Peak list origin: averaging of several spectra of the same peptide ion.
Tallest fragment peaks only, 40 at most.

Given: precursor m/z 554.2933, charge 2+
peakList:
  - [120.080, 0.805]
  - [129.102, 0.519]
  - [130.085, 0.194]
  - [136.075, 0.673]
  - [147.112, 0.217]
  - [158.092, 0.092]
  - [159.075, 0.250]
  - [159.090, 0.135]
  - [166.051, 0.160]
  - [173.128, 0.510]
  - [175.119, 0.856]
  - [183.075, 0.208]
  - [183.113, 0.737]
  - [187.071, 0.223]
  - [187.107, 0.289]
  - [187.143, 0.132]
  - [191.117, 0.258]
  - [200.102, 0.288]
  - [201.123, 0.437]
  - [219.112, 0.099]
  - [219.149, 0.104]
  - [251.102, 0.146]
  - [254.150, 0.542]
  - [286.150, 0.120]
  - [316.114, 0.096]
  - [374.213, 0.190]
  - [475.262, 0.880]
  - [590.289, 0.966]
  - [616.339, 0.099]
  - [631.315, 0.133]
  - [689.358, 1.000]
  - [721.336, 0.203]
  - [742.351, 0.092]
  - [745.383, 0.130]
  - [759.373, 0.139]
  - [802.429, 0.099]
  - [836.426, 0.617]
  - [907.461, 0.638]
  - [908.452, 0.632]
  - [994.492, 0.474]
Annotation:
175.119 y1 +R
374.213 y3 +AQ
475.262 y4 +T
590.289 y5 +D
689.358 y6 +V
836.426 y7 +F
907.461 y8 +A
994.492 y9 +S
201.123 b2 +LS
158.092 y1-NH3
286.150 y2-NH3
183.113 b2-H2O
254.150 b3-H2O
173.128 a2
159.075 int. SA
191.117 int. AF-CO
200.102 int. AQ
219.112 int. AF
120.080 Imm-F
908.452 y8 isotope
Putative IDs: {"LSAFVDTAQR": 0.99}
Chemical formula: C48H78N14O16 | Matched intensity: 72% | Protein match: Bleomycin hydrolase (BLMH, Q13867) | Location: 115-124 | Taxon: Homo sapiens

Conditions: The sample was obtained from Homo sapiens. How were the ions fragmented? By HCD.